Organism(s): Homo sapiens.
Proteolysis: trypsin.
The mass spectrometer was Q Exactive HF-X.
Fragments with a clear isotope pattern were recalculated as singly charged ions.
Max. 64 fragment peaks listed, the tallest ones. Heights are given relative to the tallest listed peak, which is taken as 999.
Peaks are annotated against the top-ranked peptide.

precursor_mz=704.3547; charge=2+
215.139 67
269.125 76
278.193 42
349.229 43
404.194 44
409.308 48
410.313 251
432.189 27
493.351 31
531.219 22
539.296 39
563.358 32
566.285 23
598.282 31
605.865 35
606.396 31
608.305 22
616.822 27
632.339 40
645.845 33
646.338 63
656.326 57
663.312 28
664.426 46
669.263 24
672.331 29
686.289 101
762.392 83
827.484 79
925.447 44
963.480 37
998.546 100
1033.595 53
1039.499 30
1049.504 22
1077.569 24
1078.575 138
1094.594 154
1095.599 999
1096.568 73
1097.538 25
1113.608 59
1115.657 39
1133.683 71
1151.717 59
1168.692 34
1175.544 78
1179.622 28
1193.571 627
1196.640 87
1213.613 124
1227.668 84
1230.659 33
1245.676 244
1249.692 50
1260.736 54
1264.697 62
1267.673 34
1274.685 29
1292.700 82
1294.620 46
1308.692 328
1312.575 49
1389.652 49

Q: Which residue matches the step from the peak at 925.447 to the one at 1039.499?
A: The gap comes to 114.052. The residue that fits is asparagine (N), residue mass 114.043.

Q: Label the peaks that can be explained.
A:
* 410.31 = y3 +PR(+6.02)K(+4.03)
* 762.39 = y6 +GNT(+79.97)
* 925.45 = y7 +Y
* 1039.50 = y8 +N
* 1193.57 = y10 +PG
* 1294.62 = y11 +T
* 215.14 = b2 +IT
* 493.35 = y4-H3PO4
* 827.48 = y7-H3PO4
* 998.55 = y9-H3PO4
* 1095.60 = y10-H3PO4
* 1196.64 = y11-H3PO4
* 269.13 = internal PGN
* 432.19 = internal PGNY

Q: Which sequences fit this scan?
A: ITPGNYGNT(+79.97)PR(+6.02)K(+4.03)
Chance of being right: 99%

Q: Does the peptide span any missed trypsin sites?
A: No site was missed.